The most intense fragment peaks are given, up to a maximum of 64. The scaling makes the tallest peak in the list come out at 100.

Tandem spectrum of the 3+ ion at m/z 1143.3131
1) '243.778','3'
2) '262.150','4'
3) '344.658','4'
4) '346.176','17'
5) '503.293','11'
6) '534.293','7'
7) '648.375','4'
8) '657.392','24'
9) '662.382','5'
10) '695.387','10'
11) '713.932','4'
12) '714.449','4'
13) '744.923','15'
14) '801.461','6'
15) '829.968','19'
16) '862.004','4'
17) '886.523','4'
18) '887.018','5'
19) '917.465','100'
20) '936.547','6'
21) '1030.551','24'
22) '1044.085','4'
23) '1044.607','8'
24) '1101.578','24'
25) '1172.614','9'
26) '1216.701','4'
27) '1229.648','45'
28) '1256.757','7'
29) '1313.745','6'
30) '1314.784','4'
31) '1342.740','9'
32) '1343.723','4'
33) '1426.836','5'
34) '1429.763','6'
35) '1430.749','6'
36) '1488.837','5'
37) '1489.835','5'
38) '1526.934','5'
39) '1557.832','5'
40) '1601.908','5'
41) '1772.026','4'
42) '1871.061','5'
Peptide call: [Formyl]-GIFPPPLEKPTLAVIGLVQSLGAAIPTTDLQSR (0.60)
Explained peaks:
1) '243.778','3' <n/a>
2) '262.150','4' <y2+>
3) '344.658','4' <n/a>
4) '346.176','17' <b3+>
5) '503.293','11' <y4+>
6) '534.293','7' <internal-PPPLE>
7) '648.375','4' <n/a>
8) '657.392','24' <n/a>
9) '662.382','5' <internal-PPPLEK>
10) '695.387','10' <b13++>
11) '713.932','4' <n/a>
12) '714.449','4' <n/a>
13) '744.923','15' <b14++>
14) '801.461','6' <b15++>
15) '829.968','19' <b16++>
16) '862.004','4' <n/a>
17) '886.523','4' <b17++>
18) '887.018','5' <b17++ iso1>
19) '917.465','100' <y8+>
20) '936.547','6' <n/a>
21) '1030.551','24' <y9+>
22) '1044.085','4' <n/a>
23) '1044.607','8' <n/a>
24) '1101.578','24' <y10+>
25) '1172.614','9' <y11+>
26) '1216.701','4' <n/a>
27) '1229.648','45' <y12+>
28) '1256.757','7' <n/a>
29) '1313.745','6' <n/a>
30) '1314.784','4' <n/a>
31) '1342.740','9' <y13+>
32) '1343.723','4' <n/a>
33) '1426.836','5' <n/a>
34) '1429.763','6' <y14+>
35) '1430.749','6' <n/a>
36) '1488.837','5' <b14+>
37) '1489.835','5' <b14+ iso1>
38) '1526.934','5' <n/a>
39) '1557.832','5' <y15+>
40) '1601.908','5' <b15+>
41) '1772.026','4' <b17+>
42) '1871.061','5' <n/a>

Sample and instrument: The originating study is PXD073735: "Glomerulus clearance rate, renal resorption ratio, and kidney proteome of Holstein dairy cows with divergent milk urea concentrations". Species: Bos taurus. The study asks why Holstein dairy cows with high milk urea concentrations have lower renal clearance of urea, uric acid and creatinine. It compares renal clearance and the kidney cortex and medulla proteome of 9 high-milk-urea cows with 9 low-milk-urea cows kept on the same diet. The sample: strain: German Holstein; material: kidney cortex and medulla; medium: total mixed ration, 15% crude protein. The sample was digested using trypsin. MS instrument: Q Exactive HF.